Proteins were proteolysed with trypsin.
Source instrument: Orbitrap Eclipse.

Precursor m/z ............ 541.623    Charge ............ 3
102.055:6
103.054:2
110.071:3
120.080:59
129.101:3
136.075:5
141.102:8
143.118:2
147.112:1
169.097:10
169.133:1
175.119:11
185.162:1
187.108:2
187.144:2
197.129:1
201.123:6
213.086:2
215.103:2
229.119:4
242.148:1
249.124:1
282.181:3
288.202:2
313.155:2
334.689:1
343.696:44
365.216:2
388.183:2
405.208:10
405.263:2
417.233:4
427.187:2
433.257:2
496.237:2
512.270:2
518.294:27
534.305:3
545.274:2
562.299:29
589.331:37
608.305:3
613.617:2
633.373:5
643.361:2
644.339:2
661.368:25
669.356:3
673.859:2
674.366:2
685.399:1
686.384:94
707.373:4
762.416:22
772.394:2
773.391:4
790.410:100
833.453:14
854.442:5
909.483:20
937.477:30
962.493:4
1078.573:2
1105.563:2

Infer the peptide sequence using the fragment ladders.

For the precursor at m/z 541.623 in charge state 3+, the neutral mass is 1621.847 Da.

The y ions, taken from the C-terminus, build up from water plus a proton (19.018):
y1 175.119: +156.101 = R
y3 405.208: +230.089 = a gap that may be E + T, or M + V (this step gives no order)
y4 518.294: +113.086 = L/I
y5 589.331: +71.037 = A
y6 686.384: +97.053 = P
y7 833.453: +147.069 = F
y8 962.493: +129.040 = E
Beyond the last y ion, up to the whole peptide (MH+): 660.36 = a stretch of undetermined residues

Here is the b series, read from the N-terminus and starting from a proton (1.007):
b ion 433.257: +432.250 = a stretch of undetermined residues
b ion 562.299: +129.042 = E
b ion 661.368: +99.069 = V
b ion 790.410: +129.042 = E
b ion 937.477: +147.067 = F
b ion 1105.563: +168.086 = a gap that may be A + P (this step gives no order)

The steps fix {432.250}EVEFPAL{230.089}R, where a mass stands for residues that they leave open. I and L are not distinguished.

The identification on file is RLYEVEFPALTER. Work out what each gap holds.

432.250 = RLY (calculated 432.249)
230.089 = TE (calculated 230.090)
Total: 1621.846 Da calculated, 1621.847 Da from the precursor.

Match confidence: almost certain, 99%
Interpreted peaks: 175.119 (y1 +R), 405.208 (y3 +TE), 518.294 (y4 +L), 589.331 (y5 +A), 686.384 (y6 +P), 343.696 (y6(2+)), 833.453 (y7 +F), 417.233 (y7(2+)), 962.493 (y8 +E), 433.257 (b3 +RLY), 562.299 (b4 +E), 661.368 (b5 +V), 790.410 (b6 +E), 937.477 (b7 +F), 1105.563 (b9 +PA), 388.183 (y3-NH3), 669.356 (y6-NH3), 334.689 (y6-H2O(2+)), 545.274 (b4-NH3), 643.361 (b5-H2O), 644.339 (b5-NH3), 772.394 (b6-H2O), 773.391 (b6-NH3), 405.263 (a3), 534.305 (a4), 633.373 (a5), 762.416 (a6), 909.483 (a7), 141.102 (int. PA-CO), 169.097 (int. PA), 201.123 (int. EV-CO), 229.119 (int. EV), 282.181 (int. PAL), 512.270 (int. PALTE), 102.055 (Imm-E), 120.080 (Imm-F), 136.075 (Imm-Y)